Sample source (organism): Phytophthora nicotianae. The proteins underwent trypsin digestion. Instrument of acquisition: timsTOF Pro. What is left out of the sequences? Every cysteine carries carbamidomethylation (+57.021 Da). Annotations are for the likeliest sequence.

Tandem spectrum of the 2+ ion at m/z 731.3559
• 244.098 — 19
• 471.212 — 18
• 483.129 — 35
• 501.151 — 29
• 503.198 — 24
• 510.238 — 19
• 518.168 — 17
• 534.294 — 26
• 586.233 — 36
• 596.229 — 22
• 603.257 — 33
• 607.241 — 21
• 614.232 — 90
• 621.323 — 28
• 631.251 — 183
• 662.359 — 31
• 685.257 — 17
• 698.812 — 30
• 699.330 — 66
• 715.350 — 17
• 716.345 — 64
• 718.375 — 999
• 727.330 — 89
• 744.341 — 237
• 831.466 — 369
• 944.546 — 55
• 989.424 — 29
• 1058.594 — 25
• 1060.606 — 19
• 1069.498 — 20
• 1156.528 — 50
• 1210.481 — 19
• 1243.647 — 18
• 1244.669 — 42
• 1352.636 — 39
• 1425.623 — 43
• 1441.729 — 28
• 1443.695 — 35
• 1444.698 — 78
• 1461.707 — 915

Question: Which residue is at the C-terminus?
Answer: The residue is lysine (K).

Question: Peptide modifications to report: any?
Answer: Modified: yes (deamidation on Q4).

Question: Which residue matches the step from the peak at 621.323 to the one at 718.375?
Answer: The gap equals 97.052 and corresponds to proline (P), which has a residue mass of 97.053.

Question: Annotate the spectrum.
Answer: 534.294 y6, 621.323 y7 +S, 718.375 y8 +P, 831.466 y9 +I, 944.546 y10 +I, 1058.594 y11 +N, 1244.669 y13 +GQ(deam), 518.168 b5, 631.251 b6 +I, 744.341 b7 +I, 501.151 b5-NH3, 614.232 b6-NH3, 603.257 a6, 716.345 a7, 1461.707 p

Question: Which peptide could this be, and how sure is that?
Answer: GCGQ(deam)NIIPSSTGAAK
Chance of being right: 0.95

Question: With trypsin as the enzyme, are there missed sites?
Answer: No missed cleavages.

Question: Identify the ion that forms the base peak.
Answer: The m/z 718.375 peak is y8, meaning the last 8 residues (PSSTGAAK), charge 1+.

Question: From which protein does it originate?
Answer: Glyceraldehyde-3-phosphate dehydrogenase (AM588_10008980, A0A0W8DUZ4), residues 205 to 219; it is shared, with other genes numbering 8.